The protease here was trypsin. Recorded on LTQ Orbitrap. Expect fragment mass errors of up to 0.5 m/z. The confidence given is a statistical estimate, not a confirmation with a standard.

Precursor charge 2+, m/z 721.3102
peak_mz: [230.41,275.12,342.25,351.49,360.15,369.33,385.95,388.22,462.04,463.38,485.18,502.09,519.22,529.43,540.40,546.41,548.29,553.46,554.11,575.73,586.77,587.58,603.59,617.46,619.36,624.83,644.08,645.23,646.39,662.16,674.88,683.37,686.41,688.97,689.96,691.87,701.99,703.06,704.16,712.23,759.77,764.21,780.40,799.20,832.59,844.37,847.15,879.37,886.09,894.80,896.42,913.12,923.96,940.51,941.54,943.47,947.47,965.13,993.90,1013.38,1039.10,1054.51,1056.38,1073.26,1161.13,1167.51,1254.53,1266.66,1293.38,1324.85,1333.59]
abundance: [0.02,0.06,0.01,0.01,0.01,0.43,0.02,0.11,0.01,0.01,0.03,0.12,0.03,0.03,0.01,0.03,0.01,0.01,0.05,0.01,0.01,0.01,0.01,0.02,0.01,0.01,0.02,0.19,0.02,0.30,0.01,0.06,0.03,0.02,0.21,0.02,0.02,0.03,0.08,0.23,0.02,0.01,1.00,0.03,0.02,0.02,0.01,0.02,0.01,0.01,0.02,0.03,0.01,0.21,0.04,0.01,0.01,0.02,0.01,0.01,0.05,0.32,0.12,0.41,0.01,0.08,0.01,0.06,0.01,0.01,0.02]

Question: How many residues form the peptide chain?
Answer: Its length is 12 residues.

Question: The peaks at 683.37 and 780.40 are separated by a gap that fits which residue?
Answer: The step is 97.03; proline (P) has residue mass 97.05 and matches it.

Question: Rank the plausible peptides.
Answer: C(cam)NINC(cam)PPGC(cam)PPR
ID confidence: 99%

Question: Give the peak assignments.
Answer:
780.40,y7
369.33,y3
1073.26,b9
1054.51,y9
662.16,b5
712.23,precursor-H2O++
940.51,y8
645.23,b5-NH3
1056.38,b9-NH3
502.09,b4
388.22,b3
1167.51,y10
683.37,y6
275.12,b2
941.54,y8 13C
485.18,b4-NH3
529.43,y4
644.08,b5-H2O
646.39,b5-NH3 13C

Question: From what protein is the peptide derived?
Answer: Spider silk-constituting element SpiCE-NMa2A4 (SpiCE-NMa2A4, A0A8X6UKR5), residues 227 to 238.